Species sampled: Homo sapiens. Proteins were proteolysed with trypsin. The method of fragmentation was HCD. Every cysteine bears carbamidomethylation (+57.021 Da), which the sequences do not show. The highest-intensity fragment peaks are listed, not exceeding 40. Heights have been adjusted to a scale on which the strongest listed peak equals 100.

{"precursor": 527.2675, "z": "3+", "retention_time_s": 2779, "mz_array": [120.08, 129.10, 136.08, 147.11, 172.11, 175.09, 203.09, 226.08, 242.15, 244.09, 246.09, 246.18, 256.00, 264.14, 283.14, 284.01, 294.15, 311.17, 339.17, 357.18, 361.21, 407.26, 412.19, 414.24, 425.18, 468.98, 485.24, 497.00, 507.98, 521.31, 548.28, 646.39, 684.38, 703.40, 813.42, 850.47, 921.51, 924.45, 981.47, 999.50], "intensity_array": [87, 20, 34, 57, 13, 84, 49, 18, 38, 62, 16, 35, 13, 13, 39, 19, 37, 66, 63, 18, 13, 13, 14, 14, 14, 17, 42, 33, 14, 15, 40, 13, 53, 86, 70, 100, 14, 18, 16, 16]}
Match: ENIQPGQEYNFLK 0.99
Elemental formula: C71H106N18O23 | Theoretical neutral mass: 1578.7678 Da | Backbone bonds with an ion: 8 of 12 | Stretches of unproven order: E1-N2, P5-Q7, F11-L12
Assignments: 147.11: y1+ | 407.26: y3+ | 521.31: y4+ | 684.38: y5+ | 813.42: y6+ | 548.28: y9++ | 244.09: b2+ | 357.18: b3+ | 485.24: b4+ | 129.10: y1-H2O+ | 924.45: y7-NH3+ | 981.47: y8-NH3+ | 226.08: b2-H2O+ | 339.17: b3-H2O+ | 242.15: internal-IQ | 283.14: internal-QPG | 412.19: internal-PGQE | 425.18: internal-YNF | 120.08: immonium F | 136.08: immonium Y